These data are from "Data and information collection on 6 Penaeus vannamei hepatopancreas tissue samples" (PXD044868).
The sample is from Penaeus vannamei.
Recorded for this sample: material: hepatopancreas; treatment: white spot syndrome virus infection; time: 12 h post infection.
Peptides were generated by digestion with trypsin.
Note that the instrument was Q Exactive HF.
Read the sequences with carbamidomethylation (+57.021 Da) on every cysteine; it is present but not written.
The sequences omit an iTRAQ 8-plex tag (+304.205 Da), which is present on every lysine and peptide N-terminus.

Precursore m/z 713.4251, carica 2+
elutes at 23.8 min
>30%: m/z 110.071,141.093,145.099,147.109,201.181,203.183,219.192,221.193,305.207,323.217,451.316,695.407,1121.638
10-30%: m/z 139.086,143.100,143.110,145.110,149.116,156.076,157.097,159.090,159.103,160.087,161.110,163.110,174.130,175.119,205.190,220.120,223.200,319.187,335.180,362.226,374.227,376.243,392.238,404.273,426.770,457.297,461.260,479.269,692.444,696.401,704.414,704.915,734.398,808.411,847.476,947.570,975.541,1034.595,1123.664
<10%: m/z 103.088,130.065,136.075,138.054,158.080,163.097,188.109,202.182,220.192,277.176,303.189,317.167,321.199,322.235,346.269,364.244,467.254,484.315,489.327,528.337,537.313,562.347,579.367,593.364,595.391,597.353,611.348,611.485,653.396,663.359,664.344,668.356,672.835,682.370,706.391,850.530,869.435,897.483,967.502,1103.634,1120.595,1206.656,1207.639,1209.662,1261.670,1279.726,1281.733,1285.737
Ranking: {"SSPSALQK": "90%"}
Chemical formula: C48[13C]14H108N16[15N]2O19
Calculated monoisotopic mass: 1424.8449 Da
Backbone bonds with an ion: 7 of 7
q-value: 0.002
Specificity: one end was not made by the enzyme
Peak labels:
364.244,a1
392.238,b1
451.316,y1
461.260,b2-H2O
479.269,b2
562.347,y2-NH3
579.367,y2
663.359,b4
692.444,y3
704.414,precursor-H2O++
704.915,precursor-NH3++
734.398,b5
847.476,b6
850.530,y5
947.570,y6
975.541,b7
1034.595,y7